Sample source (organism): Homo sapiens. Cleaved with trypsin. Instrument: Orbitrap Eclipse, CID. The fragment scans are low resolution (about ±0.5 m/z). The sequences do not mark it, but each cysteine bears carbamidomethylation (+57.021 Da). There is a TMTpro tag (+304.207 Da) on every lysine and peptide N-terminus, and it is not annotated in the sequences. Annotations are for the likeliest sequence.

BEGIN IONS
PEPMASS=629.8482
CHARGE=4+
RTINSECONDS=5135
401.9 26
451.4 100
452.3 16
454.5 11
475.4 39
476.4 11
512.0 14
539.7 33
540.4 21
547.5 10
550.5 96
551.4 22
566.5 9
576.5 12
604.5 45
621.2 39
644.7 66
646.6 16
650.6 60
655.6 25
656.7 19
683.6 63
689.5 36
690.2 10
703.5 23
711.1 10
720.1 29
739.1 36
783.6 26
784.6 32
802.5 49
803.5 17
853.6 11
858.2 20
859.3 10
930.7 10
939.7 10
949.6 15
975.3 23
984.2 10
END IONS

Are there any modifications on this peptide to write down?
The answer is no.

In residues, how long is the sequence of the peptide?
It has 19 residues.

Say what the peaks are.
451.4,y1 +K
550.5,y2 +V
512.0,y8^2
576.5,y9^2 +E
655.6,y11^2 +GT
720.1,y12^2 +E
784.6,y13^2 +E
858.2,y14^2 +F
475.4,b2 +AV
703.5,b4 +LD
802.5,b5 +V
949.6,b6 +F
683.6,b10^2
783.6,b12^2 +EA
984.2,b17^2
711.1,y12-18^2
739.1,b11-18^2
853.6,b14-18^2
939.7,b16-18^2
975.3,b17-18^2
452.3,y1 13C
476.4,b2 13C
551.4,y2 13C
803.5,b5 13C

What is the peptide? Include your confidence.
  AVLDVFEEGTEASAATAVK	99%

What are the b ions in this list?
b2, b4, b5, b6, b10, b12 and b17.

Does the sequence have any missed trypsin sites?
There are none.

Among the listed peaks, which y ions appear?
y1, y2, y8, y9, y11, y12, y13 and y14.

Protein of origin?
Alpha-1-antichymotrypsin (SERPINA3, P01011), residues 361 to 379.